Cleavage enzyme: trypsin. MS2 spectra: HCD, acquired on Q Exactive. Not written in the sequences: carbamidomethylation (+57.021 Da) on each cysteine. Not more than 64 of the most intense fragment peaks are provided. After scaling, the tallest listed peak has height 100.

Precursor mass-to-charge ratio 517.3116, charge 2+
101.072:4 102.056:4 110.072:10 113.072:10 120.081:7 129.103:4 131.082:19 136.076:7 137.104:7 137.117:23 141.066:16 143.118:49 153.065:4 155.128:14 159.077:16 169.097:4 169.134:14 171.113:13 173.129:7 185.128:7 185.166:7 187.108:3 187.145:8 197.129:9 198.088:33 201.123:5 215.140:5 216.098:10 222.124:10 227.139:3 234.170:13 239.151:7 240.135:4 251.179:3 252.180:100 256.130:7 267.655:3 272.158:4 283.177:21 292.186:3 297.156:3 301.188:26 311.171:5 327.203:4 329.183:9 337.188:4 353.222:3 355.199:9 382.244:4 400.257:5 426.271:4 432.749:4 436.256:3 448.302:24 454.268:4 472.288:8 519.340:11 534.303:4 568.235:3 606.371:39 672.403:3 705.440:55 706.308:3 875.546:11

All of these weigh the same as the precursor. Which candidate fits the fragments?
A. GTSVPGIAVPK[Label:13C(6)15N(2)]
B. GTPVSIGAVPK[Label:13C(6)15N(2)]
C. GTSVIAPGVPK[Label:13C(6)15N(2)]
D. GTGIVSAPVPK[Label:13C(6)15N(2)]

Candidate D: GTGIVSAPVPK[Label:13C(6)15N(2)]. Compare the matched b and y ions: 4 for A, 6 for B, 4 for C and 11 for D.

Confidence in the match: 99%
Peak identities: a2 = 131.082, y1-H2O = 137.117, b2-H2O = 141.066, internal-GI-CO = 143.118, y1 = 155.128, b2 = 159.077, internal-AP = 169.097, internal-PV-CO = 169.134, internal-GI = 171.113, internal-VS = 187.108, internal-PV = 197.129, b3-H2O = 198.088, b3 = 216.098, y2-H2O = 234.170, y2 = 252.180, internal-SAP = 256.130, a4 = 301.188, b4-H2O = 311.171, b4 = 329.183, y7 2+ = 353.222, internal-VSAP = 355.199, y4 = 448.302, y5 = 519.340, y6 = 606.371, y7 = 705.440, y9 = 875.546